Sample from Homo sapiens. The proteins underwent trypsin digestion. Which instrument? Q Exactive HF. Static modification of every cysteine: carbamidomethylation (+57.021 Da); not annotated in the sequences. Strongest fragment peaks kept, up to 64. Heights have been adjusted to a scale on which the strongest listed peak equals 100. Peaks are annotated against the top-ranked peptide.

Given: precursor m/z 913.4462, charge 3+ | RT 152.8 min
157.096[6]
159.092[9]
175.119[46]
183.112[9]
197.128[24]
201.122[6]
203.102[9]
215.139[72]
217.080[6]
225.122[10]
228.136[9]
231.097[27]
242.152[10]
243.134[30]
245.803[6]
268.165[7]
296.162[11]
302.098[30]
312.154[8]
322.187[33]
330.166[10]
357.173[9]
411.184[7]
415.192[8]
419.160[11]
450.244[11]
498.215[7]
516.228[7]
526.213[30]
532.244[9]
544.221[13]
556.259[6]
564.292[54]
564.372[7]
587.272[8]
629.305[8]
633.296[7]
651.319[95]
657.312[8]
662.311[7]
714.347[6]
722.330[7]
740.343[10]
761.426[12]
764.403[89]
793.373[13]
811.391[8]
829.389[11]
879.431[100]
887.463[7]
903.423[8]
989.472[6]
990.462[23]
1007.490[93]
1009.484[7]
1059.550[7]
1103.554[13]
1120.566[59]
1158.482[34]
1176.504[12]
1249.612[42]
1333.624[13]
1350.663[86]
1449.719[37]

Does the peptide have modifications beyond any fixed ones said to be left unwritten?
Nope.

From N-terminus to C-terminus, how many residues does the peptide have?
It contains 24 residues.

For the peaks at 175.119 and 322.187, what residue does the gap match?
Gap: 147.068 | Match: phenylalanine (F) | Residue mass: 147.068

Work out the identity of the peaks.
175.119 y1, 322.187 y2, 450.244 y3, 564.292 y4, 651.319 y5, 764.403 y6, 879.431 y7, 1007.490 y8, 1120.566 y9, 1249.612 y10, 1350.663 y11, 1449.719 y12, 243.134 b2, 544.221 b5, 657.312 b6, 829.389 b8, 1176.504 b11, 989.472 y8-H2O, 990.462 y8-NH3, 1103.554 y9-NH3, 1333.624 y11-NH3, 225.122 b2-H2O, 296.162 b3-H2O, 411.184 b4-H2O, 526.213 b5-H2O, 740.343 b7-H2O, 1158.482 b11-H2O, 215.139 a2, 516.228 a5, 183.112 internal-VT-H2O, 201.122 internal-VT, 203.102 internal-TE-CO, 217.080 internal-DT, 231.097 internal-TE, 242.152 internal-LQ, 302.098 internal-ADD, 312.154 internal-DIT-H2O, 330.166 internal-DIT, 357.173 internal-LQD, 419.160 internal-TAMD

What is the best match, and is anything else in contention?
ELADDITAMDTLVTELQDLSNQFR, 99%

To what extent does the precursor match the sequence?
Theory gives m/z 913.4445; the error is then +1.9 ppm.